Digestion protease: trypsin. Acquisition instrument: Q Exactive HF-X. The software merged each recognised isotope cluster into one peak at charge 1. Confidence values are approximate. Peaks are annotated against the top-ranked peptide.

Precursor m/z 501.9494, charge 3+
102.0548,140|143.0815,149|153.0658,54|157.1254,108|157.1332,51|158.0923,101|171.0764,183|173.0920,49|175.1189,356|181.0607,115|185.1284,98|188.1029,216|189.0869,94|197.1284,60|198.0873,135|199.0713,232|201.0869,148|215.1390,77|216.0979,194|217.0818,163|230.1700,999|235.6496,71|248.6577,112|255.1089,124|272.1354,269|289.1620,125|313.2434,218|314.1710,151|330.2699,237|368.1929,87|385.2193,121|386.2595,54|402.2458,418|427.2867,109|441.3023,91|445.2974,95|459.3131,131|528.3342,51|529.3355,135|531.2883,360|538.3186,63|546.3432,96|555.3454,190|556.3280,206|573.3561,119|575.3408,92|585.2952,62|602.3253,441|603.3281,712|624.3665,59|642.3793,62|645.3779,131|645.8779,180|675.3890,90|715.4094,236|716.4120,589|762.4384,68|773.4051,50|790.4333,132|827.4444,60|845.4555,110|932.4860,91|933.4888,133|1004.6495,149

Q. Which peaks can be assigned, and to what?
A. imm. E (102.0548) | y1-NH3+ (158.0923) | y1+ (175.1189) | a2+ (188.1029) | b2-H2O+ (198.0873) | b2-NH3+ (199.0713) | b2+ (216.0979) | cleaved tag (230.1700) | y2-NH3+ (272.1354) | y2+ (289.1620) | int EIA (314.1710) | y3-NH3+ (385.2193) | y3+ (402.2458) | int TK(tmt)S-H2O (528.3342) | y4+ (531.2883) | int TK(tmt)S (546.3432) | b3-H2O+ (555.3454) | b3-NH3+ (556.3280) | b3+ (573.3561) | y5-NH3+ (585.2952) | y5+ (602.3253) | b4-H2O+ (642.3793) | int TK(tmt)SE (675.3890) | y6+ (715.4094)

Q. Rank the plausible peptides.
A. NTK(tmt)SEIAELNR (99%)

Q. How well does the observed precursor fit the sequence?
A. m/z (calc) = 501.9491; error = +0.5 ppm.

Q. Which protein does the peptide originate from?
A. Keratin, type II cytoskeletal 4 (KRT4, P19013), residues 350 to 360.

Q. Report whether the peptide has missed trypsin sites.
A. n = 1; after K3.

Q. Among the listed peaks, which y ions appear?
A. y1, y2, y3, y4, y5 and y6.